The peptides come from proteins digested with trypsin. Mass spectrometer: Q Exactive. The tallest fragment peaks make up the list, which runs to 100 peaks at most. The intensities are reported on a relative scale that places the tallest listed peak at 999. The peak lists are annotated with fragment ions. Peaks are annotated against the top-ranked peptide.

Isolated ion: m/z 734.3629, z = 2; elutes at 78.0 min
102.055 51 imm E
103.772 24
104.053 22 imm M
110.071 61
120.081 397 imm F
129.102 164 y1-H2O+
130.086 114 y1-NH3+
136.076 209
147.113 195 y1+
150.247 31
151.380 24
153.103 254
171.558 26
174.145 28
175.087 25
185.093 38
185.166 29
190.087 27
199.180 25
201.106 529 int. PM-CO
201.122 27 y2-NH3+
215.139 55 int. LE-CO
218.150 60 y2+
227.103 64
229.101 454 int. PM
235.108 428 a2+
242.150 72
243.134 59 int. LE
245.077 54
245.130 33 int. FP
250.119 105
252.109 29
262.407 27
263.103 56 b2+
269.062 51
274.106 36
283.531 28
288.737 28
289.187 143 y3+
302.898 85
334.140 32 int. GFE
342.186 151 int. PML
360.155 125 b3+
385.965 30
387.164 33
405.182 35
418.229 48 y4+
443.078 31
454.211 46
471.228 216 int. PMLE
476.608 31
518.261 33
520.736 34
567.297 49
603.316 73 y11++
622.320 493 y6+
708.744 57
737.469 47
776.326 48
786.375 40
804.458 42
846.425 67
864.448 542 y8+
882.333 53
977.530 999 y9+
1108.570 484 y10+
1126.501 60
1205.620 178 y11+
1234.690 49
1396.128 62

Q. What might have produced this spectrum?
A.
1. DFPMLELGFEAAK: 99%

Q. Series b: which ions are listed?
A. b2 and b3.

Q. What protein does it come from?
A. 1-deoxy-D-xylulose 5-phosphate reductoisomerase (dxr, A0A0B7GUM0, Treponema phagedenis), residues 289 to 301.